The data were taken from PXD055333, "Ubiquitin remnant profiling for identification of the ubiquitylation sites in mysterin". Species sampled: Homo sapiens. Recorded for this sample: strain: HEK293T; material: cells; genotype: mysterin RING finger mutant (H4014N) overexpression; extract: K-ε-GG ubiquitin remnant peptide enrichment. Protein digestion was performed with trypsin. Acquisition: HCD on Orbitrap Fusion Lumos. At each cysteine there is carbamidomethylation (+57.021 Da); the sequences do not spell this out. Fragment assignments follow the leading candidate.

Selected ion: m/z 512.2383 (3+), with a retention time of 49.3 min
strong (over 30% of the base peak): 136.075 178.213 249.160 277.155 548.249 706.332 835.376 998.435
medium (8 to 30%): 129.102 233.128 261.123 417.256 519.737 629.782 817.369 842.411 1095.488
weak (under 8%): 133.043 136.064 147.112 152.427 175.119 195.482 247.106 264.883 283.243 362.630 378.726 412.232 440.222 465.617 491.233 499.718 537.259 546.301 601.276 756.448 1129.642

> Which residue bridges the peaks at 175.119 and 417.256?
That is a gap of 242.137, so it matches lysine (K) with a diglycine remnant of ubiquitin (residue mass 242.138).

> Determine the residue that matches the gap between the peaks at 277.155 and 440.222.
The residue matching the gap of 163.067 is tyrosine (Y), residue mass 163.063.

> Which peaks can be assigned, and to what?
133.043 (immonium C(cam)), 136.075 (immonium Y), 175.119 (y1), 233.128 (int(YP-CO)), 249.160 (a2), 261.123 (int(YP)), 277.155 (b2), 417.256 (y2), 440.222 (b3), 499.718 (y6 2+), 546.301 (y3), 548.249 (y7 2+), 629.782 (y8 2+), 706.332 (y4), 817.369 (y5-H2O), 835.376 (y5), 998.435 (y6), 1095.488 (y7)

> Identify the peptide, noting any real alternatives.
YLYPYECEK[GG]R (confidence 99%)